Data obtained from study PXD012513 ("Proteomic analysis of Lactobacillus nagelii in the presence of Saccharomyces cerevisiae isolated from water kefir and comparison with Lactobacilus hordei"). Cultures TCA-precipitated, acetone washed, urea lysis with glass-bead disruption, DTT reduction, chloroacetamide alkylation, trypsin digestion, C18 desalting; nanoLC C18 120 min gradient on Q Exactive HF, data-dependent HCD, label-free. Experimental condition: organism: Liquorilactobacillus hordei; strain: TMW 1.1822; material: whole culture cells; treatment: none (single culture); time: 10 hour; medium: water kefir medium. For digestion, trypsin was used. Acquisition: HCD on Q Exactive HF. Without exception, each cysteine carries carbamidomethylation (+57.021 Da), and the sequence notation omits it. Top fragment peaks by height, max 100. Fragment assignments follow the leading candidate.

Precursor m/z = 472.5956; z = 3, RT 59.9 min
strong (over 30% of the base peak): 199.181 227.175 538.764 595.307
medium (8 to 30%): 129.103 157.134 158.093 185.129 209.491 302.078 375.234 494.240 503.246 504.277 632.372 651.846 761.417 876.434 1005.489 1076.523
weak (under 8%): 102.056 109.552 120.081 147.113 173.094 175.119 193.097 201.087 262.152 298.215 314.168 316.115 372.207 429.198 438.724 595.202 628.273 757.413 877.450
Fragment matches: y1 (175.119), y2 (262.152), y3 (375.234), y4 (504.277), y5 (632.372), y6 (761.417), y7 (876.434), y7²⁺ (438.724), y8 (1005.489), y8²⁺ (503.246), y9 (1076.523), y9²⁺ (538.764), y10²⁺ (595.307), y11²⁺ (651.846), b2 (227.175), y1-NH3 (158.093), y6-H2O²⁺ (372.207), y8-H2O²⁺ (494.240), a2 (199.181), LA-CO internal (157.134), AE-CO internal (173.094), LA internal (185.129), AE internal (201.087), LLA internal (298.215), AED internal (316.115), LAED internal (429.198), imm E (102.056)
ID: ILLAEDEKELSR (0.99)
Molecular formula: C61H106N16O22
Error: -1.3 ppm
Bond coverage: 11 of 11
Source protein: DNA-binding response regulator (BSQ49_09405, A0A3Q8CKP8)
Position in protein: 3-14
Taxon: Liquorilactobacillus hordei
Neutral mass: 1414.765 Da